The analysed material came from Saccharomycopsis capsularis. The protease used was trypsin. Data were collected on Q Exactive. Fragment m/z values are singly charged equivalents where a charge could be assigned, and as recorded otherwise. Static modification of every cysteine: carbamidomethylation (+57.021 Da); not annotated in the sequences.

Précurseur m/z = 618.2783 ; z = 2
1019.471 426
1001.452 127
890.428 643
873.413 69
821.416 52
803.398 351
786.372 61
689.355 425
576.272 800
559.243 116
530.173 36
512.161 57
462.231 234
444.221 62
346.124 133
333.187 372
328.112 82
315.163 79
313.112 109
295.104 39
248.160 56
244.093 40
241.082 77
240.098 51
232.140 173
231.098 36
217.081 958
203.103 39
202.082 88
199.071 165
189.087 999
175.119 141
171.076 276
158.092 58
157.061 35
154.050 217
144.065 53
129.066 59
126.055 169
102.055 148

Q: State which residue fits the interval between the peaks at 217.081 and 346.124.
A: The peaks are 129.043 apart, matching glutamate (E) with residue mass 129.043.

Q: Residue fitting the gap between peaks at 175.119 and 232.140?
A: Measured gap 57.021 versus residue mass 57.021: a match to glycine (G).

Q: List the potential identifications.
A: SEESNLNETGR (confident, 99%)

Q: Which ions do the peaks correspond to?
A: 175.119 y1; 232.140 y2; 333.187 y3; 462.231 y4; 576.272 y5; 689.355 y6; 803.398 y7; 890.428 y8; 1019.471 y9; 217.081 b2; 346.124 b3; 158.092 y1-NH3; 444.221 y4-H2O; 559.243 y5-NH3; 786.372 y7-NH3; 873.413 y8-NH3; 1001.452 y9-H2O; 199.071 b2-H2O; 328.112 b3-H2O; 530.173 b5-NH3; 189.087 a2; 202.082 int. SN; 203.103 int. ET-CO; 231.098 int. ET; 244.093 int. NE; 315.163 int. SNL; 102.055 immonium E